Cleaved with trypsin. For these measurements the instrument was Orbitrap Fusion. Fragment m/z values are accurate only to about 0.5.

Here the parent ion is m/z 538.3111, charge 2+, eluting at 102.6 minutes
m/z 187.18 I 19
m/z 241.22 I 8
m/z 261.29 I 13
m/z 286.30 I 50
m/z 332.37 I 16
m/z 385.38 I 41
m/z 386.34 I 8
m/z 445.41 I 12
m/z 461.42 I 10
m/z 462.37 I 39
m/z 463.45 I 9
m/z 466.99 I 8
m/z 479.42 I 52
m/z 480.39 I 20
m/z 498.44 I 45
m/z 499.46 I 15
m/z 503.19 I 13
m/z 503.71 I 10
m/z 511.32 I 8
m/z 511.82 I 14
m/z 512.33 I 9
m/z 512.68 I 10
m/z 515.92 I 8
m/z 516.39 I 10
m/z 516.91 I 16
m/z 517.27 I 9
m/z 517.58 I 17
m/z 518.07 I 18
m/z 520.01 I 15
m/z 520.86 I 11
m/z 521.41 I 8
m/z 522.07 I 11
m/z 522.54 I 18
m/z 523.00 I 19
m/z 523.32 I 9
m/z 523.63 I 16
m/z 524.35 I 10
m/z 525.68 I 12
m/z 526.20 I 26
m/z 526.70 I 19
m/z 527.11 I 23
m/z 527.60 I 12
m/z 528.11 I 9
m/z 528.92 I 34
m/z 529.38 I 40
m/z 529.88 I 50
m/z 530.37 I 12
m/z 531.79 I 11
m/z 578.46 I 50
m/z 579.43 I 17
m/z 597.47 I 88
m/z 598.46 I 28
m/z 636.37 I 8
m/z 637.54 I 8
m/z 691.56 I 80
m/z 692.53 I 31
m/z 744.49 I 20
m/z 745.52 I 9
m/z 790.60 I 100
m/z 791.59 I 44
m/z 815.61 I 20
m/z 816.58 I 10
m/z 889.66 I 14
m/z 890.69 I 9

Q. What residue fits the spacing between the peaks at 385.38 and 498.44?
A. The step is 113.06; leucine or isoleucine (L/I) has residue mass 113.08 and matches it.

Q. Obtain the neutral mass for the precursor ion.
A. 1074.608 Da, i.e. (m/z − 1.00728) × 2.

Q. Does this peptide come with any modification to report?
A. No, there is none to report.

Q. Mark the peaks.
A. 187.18 -> b2, 261.29 -> y2, 286.30 -> b3, 332.37 -> y3, 385.38 -> b4, 386.34 -> b4 13C, 445.41 -> y8^2+, 461.42 -> y4-H2O, 462.37 -> y4-NH3, 463.45 -> y4-NH3 13C, 479.42 -> y4, 498.44 -> b5, 499.46 -> b5 13C, 529.38 -> parent-H2O^2+, 578.46 -> y5, 579.43 -> y5 13C, 597.47 -> b6, 598.46 -> b6 13C, 691.56 -> y6, 692.53 -> y6 13C, 744.49 -> b7, 745.52 -> b7 13C, 790.60 -> y7, 791.59 -> y7 13C, 815.61 -> b8, 816.58 -> b8 13C, 889.66 -> y8, 890.69 -> y8 13C

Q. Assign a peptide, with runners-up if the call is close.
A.
* DAVVLVFANK (prob. 99%)

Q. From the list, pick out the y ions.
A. y2, y3, y4, y5, y6, y7 and y8.

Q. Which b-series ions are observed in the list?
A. b2, b3, b4, b5, b6, b7 and b8.

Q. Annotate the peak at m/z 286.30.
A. m/z 286.30 is b3: the first 3 residues (DAV), charge 1+.

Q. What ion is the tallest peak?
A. m/z 790.60 is labelled y7, which refers to the last 7 residues (VLVFANK), charge 1+.